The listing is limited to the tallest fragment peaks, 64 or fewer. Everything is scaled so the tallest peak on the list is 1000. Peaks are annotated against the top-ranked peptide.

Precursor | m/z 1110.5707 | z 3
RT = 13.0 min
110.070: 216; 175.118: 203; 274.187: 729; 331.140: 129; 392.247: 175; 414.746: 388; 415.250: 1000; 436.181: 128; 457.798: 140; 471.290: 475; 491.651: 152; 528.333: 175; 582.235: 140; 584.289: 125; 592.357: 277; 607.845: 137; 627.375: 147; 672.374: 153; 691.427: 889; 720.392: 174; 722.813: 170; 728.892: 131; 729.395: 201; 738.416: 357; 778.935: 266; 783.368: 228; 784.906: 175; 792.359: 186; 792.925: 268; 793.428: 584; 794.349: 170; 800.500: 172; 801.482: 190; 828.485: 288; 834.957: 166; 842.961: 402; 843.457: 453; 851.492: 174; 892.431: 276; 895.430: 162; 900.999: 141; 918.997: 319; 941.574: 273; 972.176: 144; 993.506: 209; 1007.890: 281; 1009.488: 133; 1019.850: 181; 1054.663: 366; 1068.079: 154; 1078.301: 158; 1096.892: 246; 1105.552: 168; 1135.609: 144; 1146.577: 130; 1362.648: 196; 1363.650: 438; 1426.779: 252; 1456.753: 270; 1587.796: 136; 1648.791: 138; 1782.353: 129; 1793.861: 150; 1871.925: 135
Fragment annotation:
ion	m/z
Imm-H	110.070
y1+	175.118
y2+	274.187
b1+	392.247
b5++	414.746
b6++	471.290
b3+	592.357
b8++	607.845
b4+	691.427
b10-NH3++	720.392
b10++	728.892
b10++ 13C	729.395
y7+	792.359
b11++	792.925
b5+	828.485
b14-NH3++	918.997
b6+	941.574
b7+	1054.663
b17-NH3++	1068.079
y12+	1362.648
Likeliest peptide: [TMTpro]-SSLVHLLC[Carbamidomethyl]QNQVLGNPSWTVGC[Carbamidomethyl]SVDVR [0.99]
Mods: a TMTpro tag on the N-terminus, carbamidomethylation on C8 and carbamidomethylation on C22 | Calculated monoisotopic mass: 3328.6981 Da | Share of listed intensity explained: 38% | Bond coverage: 13 of 26 | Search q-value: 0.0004 | Species: Homo sapiens | Observed mass: 3328.690 Da | Residues the ladder does not order: S2-L3, Q9-N10, V12-N15, P16-V20, G21-D25

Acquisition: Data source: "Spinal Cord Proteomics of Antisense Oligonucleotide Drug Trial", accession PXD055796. The specimen is from Homo sapiens. Sample details: run type: fraction series; material: spinal cord tissue; extract: high-pH reversed-phase peptide fraction; fraction: 28. Enzyme: trypsin. Mass spectrometer Orbitrap Astral, fragmentation HCD.